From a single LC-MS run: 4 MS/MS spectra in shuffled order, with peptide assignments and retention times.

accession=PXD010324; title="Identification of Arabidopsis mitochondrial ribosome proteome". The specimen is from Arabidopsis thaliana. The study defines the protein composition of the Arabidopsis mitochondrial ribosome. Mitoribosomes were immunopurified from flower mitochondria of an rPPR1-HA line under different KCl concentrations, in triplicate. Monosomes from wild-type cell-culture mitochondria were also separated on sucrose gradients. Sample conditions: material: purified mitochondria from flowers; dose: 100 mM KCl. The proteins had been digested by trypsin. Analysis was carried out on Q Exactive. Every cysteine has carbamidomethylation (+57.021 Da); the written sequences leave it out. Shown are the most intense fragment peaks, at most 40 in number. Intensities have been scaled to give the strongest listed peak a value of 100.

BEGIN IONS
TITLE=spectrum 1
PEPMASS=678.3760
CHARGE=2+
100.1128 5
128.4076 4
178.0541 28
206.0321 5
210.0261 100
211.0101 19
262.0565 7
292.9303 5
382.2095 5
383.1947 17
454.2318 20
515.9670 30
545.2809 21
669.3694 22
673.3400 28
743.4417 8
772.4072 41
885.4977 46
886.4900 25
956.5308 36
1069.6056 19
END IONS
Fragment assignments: 382.21 b4-H2O, 383.19 b4-NH3, 454.23 b5-NH3, 545.28 y5, 669.37 precursor-H2O 2+, 673.34 y6, 772.41 y7, 885.50 y8, 956.53 y9, 1069.61 y10
Likeliest peptide: QGTLALVQGQGQR (99%)
Recorded at 64.2 min

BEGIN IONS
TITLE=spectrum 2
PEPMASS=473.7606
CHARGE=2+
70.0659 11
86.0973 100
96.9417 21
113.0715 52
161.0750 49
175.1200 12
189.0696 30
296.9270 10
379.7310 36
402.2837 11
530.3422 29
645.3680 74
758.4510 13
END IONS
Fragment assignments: 86.10 immonium L/I, 161.08 a2, 175.12 y1, 189.07 b2, 379.73 y6 2+, 402.28 y3, 530.34 y4, 645.37 y5, 758.45 y6
Likeliest peptide: GMIDQVKR (99%)
Recorded at 41.1 min

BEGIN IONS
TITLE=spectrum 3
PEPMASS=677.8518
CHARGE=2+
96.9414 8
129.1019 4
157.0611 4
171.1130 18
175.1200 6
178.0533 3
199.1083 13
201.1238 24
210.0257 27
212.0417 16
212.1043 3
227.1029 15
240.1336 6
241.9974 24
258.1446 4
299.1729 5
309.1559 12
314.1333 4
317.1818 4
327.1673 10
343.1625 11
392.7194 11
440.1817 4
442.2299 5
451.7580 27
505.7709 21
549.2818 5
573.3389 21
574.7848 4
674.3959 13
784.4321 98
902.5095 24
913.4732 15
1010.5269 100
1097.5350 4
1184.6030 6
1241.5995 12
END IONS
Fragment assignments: 171.11 b2, 175.12 y1, 199.11 int. PE-CO, 212.10 int. PN, 227.10 int. PE, 240.13 b3-H2O, 258.14 b3, 309.16 int. PNP, 314.13 int. SPE, 327.17 b4-H2O, 392.72 y7 2+, 442.23 b5, 505.77 y9 2+, 549.28 y10 2+, 573.34 y5, 784.43 y7, 913.47 y8, 1010.53 y9, 1184.60 y11, 1241.60 y12
Likeliest peptide: IGSSPEPNPSTLR (99%)
Recorded at 61.1 min

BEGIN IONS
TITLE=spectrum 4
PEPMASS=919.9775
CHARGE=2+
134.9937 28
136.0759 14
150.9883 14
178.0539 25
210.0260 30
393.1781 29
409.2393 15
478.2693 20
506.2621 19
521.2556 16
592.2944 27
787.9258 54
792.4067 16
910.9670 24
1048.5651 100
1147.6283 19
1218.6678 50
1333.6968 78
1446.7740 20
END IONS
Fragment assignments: 136.08 immonium Y, 393.18 b4, 478.27 a5, 506.26 b5, 521.26 y5, 592.29 y6, 787.93 y16 2+, 792.41 y8, 910.97 precursor-H2O 2+, 1048.57 y10, 1147.63 y11, 1218.67 y12, 1333.70 y13, 1446.77 y14
Likeliest peptide: YTGAIDAVKQTVASEGTK (99%)
Recorded at 89.8 min